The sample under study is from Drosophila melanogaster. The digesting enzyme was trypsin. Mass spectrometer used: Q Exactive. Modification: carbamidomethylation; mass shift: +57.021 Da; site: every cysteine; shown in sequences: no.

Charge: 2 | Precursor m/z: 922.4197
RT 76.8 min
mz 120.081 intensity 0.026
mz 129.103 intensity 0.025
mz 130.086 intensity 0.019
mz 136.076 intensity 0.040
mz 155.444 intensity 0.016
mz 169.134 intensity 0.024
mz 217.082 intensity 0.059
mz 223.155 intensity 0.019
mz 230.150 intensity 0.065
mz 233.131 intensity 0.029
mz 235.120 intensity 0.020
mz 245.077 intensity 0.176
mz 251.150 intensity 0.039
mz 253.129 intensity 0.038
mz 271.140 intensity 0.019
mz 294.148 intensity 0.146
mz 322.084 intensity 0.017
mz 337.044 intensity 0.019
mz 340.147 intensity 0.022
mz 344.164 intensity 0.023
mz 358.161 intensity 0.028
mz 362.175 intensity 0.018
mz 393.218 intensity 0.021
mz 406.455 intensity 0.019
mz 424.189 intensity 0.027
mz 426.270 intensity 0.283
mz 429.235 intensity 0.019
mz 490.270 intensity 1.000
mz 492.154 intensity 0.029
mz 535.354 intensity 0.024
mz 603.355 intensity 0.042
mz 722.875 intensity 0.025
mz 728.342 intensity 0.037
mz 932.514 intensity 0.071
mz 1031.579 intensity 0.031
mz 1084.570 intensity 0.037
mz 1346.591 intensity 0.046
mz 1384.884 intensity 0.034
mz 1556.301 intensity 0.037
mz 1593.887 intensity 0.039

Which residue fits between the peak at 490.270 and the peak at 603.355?
Between the peaks lies a gap of 113.085, matching leucine or isoleucine (L/I), for which the residue mass is 113.084.

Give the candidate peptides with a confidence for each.
DELDEM(ox)YSELIPVM(ox)K (confidence 99%)

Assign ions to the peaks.
ion	m/z
y4+	490.270
y4-CH4SO+	426.270
b2+	245.077
y2+	294.148
y8+	932.514
y2-CH4SO+	230.150
a2+	217.082
y5+	603.355
imm. Y	136.076
y9-CH4SO+	1031.579
b3+	358.161
y1-H2O+	129.103
int. PVM(ox)	344.164
b3-H2O+	340.147
y3+	393.218
y1-NH3+	130.086

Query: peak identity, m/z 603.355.
The identity of the m/z 603.355 peak is y5+: the last 5 residues (IPVMK), charge 1+.

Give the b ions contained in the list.
b2 and b3.

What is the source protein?
Male fertility factor kl3 (kl-3, A8Y5B7), residues 3006 to 3020.

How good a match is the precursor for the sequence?
theoretical_mz=922.4206; error=-1.0 ppm.